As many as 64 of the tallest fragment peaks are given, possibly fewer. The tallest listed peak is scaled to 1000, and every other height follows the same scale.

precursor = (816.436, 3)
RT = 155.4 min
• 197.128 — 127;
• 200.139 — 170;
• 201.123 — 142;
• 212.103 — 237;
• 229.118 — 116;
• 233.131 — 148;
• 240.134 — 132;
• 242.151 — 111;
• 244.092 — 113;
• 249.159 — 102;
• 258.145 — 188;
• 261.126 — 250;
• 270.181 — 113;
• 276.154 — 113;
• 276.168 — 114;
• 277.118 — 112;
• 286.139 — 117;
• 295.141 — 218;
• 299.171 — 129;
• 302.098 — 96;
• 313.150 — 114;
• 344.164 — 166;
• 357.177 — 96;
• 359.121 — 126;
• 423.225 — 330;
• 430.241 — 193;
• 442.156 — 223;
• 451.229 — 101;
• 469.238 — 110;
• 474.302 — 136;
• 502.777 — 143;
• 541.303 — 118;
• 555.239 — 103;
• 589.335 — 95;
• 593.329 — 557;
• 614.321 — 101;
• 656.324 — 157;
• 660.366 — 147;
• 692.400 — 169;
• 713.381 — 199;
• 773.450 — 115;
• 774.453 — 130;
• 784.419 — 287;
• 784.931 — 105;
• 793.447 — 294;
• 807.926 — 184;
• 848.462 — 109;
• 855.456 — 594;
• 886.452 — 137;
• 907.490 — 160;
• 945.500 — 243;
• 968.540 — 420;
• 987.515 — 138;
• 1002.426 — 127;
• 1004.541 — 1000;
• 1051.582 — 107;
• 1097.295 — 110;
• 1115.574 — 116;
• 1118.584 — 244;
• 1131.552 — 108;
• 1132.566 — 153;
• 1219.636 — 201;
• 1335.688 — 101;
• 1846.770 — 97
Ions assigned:
276.154  y2 +EK
423.225  y3 +F
593.329  y5 +GI
692.400  y6 +V
793.447  y7 +T
907.490  y8 +N
1004.541  y9 +P
502.777  y9++
1118.584  y10 +N
1219.636  y11 +T
200.139  b2 +AK
614.321  b6
713.381  b7 +V
784.419  b8 +A
855.456  b9 +A
968.540  b10 +L
1115.574  b11 +M(ox)
258.145  y2-H2O
987.515  y9-NH3
1051.582  b11-CH4SO
201.123  internal TV
212.103  internal NP
229.118  internal LD
233.131  internal LM(ox)-CO
242.151  internal VAA
261.126  internal LM(ox)
270.181  internal VGI
277.118  internal FE
286.139  internal LDG
295.141  internal TNP-H2O
302.098  internal DGE
313.150  internal TNP
357.177  internal GEVA
469.238  internal PNTVG
Ranking:
- AKLDGEVAALM(ox)LTNPNTVGIFEK [99%]
Intensity explained: 65% | Bonds covered: 16 of 22 | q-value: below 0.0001 | Residues the ladder does not order: A1-K2, L3-E6, G19-I20, E22-K23

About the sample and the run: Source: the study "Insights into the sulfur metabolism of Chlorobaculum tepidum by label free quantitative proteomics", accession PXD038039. The origin of the sample is Chlorobaculum tepidum TLS. Sample conditions: material: whole cell lysate; time: 20 hours post incubation. Digestion: trypsin. Fragmented using HCD.